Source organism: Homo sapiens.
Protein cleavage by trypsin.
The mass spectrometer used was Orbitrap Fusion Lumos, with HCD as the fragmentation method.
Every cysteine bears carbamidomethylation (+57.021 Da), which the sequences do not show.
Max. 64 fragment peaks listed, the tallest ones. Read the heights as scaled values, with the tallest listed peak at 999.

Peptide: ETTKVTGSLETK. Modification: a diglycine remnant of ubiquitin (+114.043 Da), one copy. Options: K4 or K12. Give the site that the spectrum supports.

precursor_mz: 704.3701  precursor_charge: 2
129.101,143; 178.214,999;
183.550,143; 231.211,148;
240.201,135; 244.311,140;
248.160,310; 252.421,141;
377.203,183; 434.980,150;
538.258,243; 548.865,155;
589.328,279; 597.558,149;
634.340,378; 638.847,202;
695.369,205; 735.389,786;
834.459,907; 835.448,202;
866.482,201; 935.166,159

The site turns out to be K4: ETTK[GG]VTGSLETK. The modification must be on K4, not on K12, to fit y6 at 634.340, y7 at 735.389 and y8 at 834.459.

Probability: 99%
Ion assignments: y2 (248.160) | y3 (377.203) | y6 (634.340) | y7 (735.389) | y8 (834.459) | y10(2+) (589.328) | y1-H2O (129.101) | prec-H2O(2+) (695.369)